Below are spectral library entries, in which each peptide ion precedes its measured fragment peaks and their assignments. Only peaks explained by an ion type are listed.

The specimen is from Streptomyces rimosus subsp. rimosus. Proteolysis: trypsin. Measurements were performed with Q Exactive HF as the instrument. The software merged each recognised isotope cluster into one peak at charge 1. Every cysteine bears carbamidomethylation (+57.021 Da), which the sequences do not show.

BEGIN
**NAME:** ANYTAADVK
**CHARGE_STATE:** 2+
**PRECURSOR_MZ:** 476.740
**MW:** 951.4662
ProductMz	Relative intensity	Annotation
72.082	0.258	imm V
74.061	0.049	imm T
84.082	1.000	imm K-NH3
101.108	0.069	imm K
129.103	0.507	y1-H2O
130.087	0.064	y1-NH3
136.076	0.295	imm Y
147.113	0.207	y1
158.093	0.125	a2
169.061	0.194	b2-NH3
186.088	0.373	b2
246.182	0.282	y2
357.175	0.051	AADV internal
359.158	0.100	TAAD internal
361.210	0.061	y3
432.251	0.085	y4
503.285	0.220	y5
604.333	0.212	y6
767.392	0.186	y7
END
Probability correct: 99%

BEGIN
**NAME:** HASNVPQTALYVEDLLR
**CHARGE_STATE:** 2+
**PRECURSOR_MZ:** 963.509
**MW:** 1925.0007
ProductMz	Relative intensity	Annotation
175.120	0.057	y1
181.109	0.087	a2
209.104	0.316	b2
230.114	0.020	QT internal
273.120	0.018	ASN internal
296.136	0.036	b3
392.168	0.029	b4-H2O
401.288	0.087	y3
410.179	0.115	b4
481.253	0.171	a5
491.237	0.040	b5-H2O
492.224	0.033	b5-NH3
509.249	0.317	b5
516.316	0.030	y4
645.355	0.020	y5
744.430	0.018	y6
907.491	0.040	y7
1020.576	0.038	y8
1091.614	0.044	y9
1192.661	0.041	y10
1320.725	0.018	y11
1400.750	0.017	y12-NH3
1417.771	1.000	y12
1516.838	0.053	y13
1630.888	0.054	y14
1717.917	0.243	y15
1788.957	0.054	y16
END
Probability correct: 99%